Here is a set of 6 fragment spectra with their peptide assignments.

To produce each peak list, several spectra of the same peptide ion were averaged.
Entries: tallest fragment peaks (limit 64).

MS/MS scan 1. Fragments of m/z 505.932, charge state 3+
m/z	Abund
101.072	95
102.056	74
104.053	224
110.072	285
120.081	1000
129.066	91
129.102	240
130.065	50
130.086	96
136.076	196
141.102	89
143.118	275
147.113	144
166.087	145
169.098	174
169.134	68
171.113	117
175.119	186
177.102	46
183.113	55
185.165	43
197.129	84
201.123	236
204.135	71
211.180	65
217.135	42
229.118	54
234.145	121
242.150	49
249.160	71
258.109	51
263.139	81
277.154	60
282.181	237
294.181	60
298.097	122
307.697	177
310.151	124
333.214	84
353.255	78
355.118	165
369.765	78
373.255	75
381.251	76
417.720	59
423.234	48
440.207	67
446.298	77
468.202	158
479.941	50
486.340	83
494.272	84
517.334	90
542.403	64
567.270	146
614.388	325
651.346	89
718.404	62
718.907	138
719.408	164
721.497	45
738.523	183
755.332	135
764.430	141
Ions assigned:
104.053: imm(M)
110.072: imm(H)
120.081: imm(F)
129.102: y(1)-H2O
130.086: y(1)-NH3
141.102: int(PA-CO)
143.118: int(GL-CO)
147.113: y(1)
169.098: int(PA)
171.113: int(GL)
234.145: y(2)
282.181: int(PAL)
298.097: b(2)
307.697: y(6)++
333.214: y(3)
355.118: b(3)
381.251: int(PALV)
440.207: a(4)
446.298: y(4)
468.202: b(4)
517.334: y(5)
567.270: b(5)
614.388: y(6)
755.332: b(7)
Possible peptides: {"C(cam)HGLVMGFPALVSK": "99%"}
Chemical formula: C68H110N18O17S2
Calculated mass: 1514.7738 Da
Explained intensity: 57%
Residues the ladder does not order: C1-H2, M6-G7

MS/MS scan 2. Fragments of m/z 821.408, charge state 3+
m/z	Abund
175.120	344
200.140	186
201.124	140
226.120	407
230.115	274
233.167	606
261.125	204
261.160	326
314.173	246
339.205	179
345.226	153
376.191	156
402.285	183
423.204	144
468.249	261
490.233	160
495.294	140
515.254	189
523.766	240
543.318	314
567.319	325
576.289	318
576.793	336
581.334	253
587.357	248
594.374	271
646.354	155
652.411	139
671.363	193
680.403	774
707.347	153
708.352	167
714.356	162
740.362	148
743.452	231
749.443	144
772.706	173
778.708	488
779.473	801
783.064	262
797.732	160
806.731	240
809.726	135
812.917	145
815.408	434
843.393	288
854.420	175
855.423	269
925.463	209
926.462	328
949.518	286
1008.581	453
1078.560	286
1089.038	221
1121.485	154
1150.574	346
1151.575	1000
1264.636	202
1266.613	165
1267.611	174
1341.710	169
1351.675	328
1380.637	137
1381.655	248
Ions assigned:
200.140: y(2)-H2O
201.124: y(2)-NH3
226.120: b(3)
749.443: y(6)
797.732: y(20)+++
815.408: p-H2O+++
949.518: y(8)
1078.560: y(9)
1264.636: y(10)
1351.675: y(11)
Possible peptides: {"APGSDKWQQISWEEAFDRIAK": "90%"}
Chemical formula: C111H164N30O34
Calculated mass: 2461.2026 Da
Explained intensity: 15%
Residues the ladder does not order: P2-G3, S4-I10, E14-A15, F16-K21

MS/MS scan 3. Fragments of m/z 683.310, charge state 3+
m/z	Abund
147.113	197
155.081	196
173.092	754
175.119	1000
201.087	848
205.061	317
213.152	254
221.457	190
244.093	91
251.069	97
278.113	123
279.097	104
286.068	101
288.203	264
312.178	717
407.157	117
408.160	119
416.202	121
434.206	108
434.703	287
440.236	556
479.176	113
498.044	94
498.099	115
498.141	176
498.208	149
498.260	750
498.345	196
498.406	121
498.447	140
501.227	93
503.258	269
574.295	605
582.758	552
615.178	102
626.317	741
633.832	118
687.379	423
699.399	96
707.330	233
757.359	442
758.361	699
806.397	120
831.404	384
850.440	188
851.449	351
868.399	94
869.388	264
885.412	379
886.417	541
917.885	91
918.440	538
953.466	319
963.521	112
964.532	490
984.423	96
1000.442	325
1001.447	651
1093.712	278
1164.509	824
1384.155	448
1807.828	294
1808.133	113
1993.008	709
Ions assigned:
175.119: y(1)
312.178: y(2)
407.157: int(YDQ)
434.206: b(7)-H2O++
434.703: b(7)-NH3++
440.236: y(3)
479.176: int(AEYD)
626.317: y(4)
757.359: y(5)
868.399: b(7)-NH3
885.412: b(7)
1000.442: y(7)
Possible peptides: {"DEQRRAEYDQMWQHR": "99%"}
Chemical formula: C85H126N30O28S
Calculated mass: 2046.9079 Da
Explained intensity: 24%
Residues the ladder does not order: D1-E7, D9-Q10

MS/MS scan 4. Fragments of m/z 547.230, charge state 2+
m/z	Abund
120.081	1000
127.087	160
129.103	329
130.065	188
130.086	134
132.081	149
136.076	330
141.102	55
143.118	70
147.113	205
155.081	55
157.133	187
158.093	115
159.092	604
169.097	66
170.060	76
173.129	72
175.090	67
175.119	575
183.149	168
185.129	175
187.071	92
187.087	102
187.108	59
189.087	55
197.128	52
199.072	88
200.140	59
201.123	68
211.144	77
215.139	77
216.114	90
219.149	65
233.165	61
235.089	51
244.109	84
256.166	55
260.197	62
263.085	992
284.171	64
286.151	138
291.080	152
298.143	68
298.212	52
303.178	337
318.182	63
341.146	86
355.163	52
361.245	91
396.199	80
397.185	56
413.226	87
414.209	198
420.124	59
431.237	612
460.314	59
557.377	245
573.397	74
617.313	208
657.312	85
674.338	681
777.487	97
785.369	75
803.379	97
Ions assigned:
120.081: imm(F)
158.093: y(1)-NH3
159.092: imm(W)
175.119: y(1)
187.071: int(EG)
216.114: int(GW-CO)
244.109: int(GW)
263.085: a(2)
286.151: y(2)-NH3
291.080: b(2)
303.178: y(2)
413.226: y(3)-H2O
414.209: y(3)-NH3
420.124: b(3)
431.237: y(3)
617.313: y(4)
657.312: y(5)-NH3
674.338: y(5)
785.369: y(6)-H2O
803.379: y(6)
Possible peptides: {"C(pyrocam)FEGWQQR": "99%"}
Calculated mass: 1092.4447 Da
Explained intensity: 58%
Residues the ladder does not order: C1-F2

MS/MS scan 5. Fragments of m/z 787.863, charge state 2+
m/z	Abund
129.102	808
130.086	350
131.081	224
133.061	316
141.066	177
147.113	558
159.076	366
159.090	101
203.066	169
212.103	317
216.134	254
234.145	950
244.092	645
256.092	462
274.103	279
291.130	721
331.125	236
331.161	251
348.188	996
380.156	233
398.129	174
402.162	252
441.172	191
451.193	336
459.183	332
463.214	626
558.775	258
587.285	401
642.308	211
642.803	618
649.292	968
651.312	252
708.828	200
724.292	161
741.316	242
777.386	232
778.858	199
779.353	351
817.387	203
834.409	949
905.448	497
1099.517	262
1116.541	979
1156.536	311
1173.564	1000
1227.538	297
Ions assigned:
129.102: y(1)-H2O
130.086: y(1)-NH3
131.081: a(2)
141.066: b(2)-H2O
147.113: y(1)
159.076: b(2)
159.090: imm(W)
203.066: int(SD)
212.103: int(PN)
216.134: y(2)-H2O
234.145: y(2)
244.092: int(DQ)
256.092: b(3)-H2O
274.103: b(3)
331.125: int(SDQ)
331.161: y(3)-NH3
348.188: y(3)
402.162: b(4)
441.172: b(5)-H2O
459.183: b(5)
463.214: y(4)
558.775: y(10)++
587.285: y(11)++
642.308: y(12)-H2O++
642.803: y(12)-NH3++
649.292: y(5)
651.312: y(12)++
708.828: y(13)++
724.292: b(8)-NH3
741.316: b(8)
777.386: y(6)
778.858: p-H2O++
779.353: p-NH3++
817.387: y(7)-NH3
834.409: y(7)
905.448: y(8)
1099.517: y(10)-NH3
1116.541: y(10)
1156.536: y(11)-NH3
1173.564: y(11)
1227.538: b(12)
Possible peptides: {"ASDQGPNAGKWDNSK": "99%"}
Chemical formula: C65H99N21O25
Calculated mass: 1573.7121 Da
Explained intensity: 91%
Residues the ladder does not order: A1-S2, P6-N7

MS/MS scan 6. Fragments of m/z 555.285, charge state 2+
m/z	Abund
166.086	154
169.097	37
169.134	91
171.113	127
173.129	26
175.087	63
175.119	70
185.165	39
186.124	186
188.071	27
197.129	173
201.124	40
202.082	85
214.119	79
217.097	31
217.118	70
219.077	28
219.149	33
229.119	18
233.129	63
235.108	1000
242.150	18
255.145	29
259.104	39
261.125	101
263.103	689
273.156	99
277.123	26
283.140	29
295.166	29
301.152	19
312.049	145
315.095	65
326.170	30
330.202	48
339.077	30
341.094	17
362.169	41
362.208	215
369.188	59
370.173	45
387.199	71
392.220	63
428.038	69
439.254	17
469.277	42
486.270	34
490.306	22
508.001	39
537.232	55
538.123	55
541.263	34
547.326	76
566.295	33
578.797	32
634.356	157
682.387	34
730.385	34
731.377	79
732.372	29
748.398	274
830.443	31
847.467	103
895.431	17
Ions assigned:
166.086: y(1)
169.134: int(PV-CO)
186.124: int(GK)
197.129: int(PV)
202.082: int(NS)
214.119: int(VN)
235.108: a(2)
255.145: int(SGK-H2O)
259.104: int(NSG)
263.103: b(2)
273.156: int(SGK)
283.140: int(VNS-H2O)
301.152: int(VNS)
362.169: b(3)
362.208: y(3)
387.199: int(NSGK)
490.306: y(4)
547.326: y(5)
634.356: y(6)
730.385: y(7)-H2O
731.377: y(7)-NH3
732.372: y(7)-NH3 isotope
748.398: y(7)
830.443: y(8)-NH3
847.467: y(8)
Possible peptides: {"DFVNSGKPVF": "99%"}
Chemical formula: C52H76N12O15
Calculated mass: 1108.5553 Da
Explained intensity: 68%
Residues the ladder does not order: D1-F2, P8-V9

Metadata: The sample was prepared from Escherichia coli. Fragmented by HCD.